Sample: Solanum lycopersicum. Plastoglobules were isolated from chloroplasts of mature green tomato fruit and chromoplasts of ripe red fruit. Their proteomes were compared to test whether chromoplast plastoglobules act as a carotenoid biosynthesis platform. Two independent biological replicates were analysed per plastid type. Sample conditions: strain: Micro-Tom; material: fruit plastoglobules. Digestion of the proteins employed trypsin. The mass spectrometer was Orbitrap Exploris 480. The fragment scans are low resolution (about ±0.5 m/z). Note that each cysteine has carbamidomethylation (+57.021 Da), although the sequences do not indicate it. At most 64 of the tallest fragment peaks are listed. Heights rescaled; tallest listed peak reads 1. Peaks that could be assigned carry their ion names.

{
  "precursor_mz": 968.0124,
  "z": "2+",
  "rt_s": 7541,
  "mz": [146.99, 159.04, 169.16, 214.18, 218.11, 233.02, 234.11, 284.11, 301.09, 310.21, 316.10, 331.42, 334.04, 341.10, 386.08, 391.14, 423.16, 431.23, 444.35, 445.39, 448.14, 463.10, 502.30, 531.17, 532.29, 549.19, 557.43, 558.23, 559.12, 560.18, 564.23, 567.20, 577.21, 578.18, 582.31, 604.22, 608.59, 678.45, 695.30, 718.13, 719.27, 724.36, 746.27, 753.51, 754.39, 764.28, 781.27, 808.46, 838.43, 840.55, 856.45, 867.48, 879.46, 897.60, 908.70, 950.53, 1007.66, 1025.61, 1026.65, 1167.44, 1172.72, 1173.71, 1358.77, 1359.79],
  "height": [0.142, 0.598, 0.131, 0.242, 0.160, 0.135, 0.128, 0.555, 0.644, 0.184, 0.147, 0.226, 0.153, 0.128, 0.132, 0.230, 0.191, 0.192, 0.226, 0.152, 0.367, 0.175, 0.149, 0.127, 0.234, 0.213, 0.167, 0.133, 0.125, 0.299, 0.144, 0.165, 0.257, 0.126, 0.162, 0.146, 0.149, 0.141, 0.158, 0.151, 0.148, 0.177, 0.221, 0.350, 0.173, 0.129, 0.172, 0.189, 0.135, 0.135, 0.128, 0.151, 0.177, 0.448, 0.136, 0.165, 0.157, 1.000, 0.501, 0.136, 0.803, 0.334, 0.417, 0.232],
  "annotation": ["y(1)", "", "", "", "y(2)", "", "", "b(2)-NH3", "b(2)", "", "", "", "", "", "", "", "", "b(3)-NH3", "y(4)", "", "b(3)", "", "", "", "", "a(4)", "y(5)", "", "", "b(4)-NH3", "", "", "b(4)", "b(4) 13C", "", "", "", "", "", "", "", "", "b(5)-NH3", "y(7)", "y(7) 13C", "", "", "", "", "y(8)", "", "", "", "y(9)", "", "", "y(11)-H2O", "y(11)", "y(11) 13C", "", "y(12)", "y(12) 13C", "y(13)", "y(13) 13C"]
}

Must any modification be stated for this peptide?
No modifications to list.

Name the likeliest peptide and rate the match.
WNFEWFGAGSPVLLLAK
Probability correct: 99%
Other candidates: nothing close

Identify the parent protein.
Plastid lipid-associated protein/fibrillin conserved domain-containing protein (LOC101263678, A0A3Q7FKZ2), residues 124 to 140.

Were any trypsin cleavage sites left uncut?
No missed cleavages.

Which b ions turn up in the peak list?
b2, b3 and b4.

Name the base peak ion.
m/z 1025.61 represents y(11), namely the last 11 residues (GAGSPVLLLAK), charge 1+.